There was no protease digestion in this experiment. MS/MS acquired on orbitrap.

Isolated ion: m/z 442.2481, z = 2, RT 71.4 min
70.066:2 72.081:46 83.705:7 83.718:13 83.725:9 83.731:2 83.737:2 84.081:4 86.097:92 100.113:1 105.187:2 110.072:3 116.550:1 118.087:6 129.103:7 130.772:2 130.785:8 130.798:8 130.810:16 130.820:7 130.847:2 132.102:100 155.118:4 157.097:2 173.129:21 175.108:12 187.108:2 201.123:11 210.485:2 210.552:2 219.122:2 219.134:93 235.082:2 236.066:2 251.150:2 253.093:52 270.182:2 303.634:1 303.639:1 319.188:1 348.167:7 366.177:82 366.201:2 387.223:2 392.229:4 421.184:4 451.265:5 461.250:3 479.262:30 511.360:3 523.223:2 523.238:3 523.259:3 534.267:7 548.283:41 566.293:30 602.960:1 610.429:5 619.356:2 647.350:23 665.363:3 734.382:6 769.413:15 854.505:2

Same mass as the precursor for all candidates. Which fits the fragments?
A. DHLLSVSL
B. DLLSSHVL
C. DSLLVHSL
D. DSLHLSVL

Option A, DHLLSVSL.

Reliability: secure
Identified fragments: 72.081 imm. V, 86.097 imm. L/I, 110.072 imm. H, 132.102 y1, 187.108 internal SV, 201.123 y2-H2O, 219.134 y2, 235.082 b2-H2O, 251.150 internal HL, 253.093 b2, 348.167 b3-H2O, 366.177 b3, 387.223 y4-H2O, 451.265 a4, 461.250 b4-H2O, 479.262 b4, 548.283 b5-H2O, 566.293 b5, 647.350 b6-H2O, 665.363 b6, 734.382 b7-H2O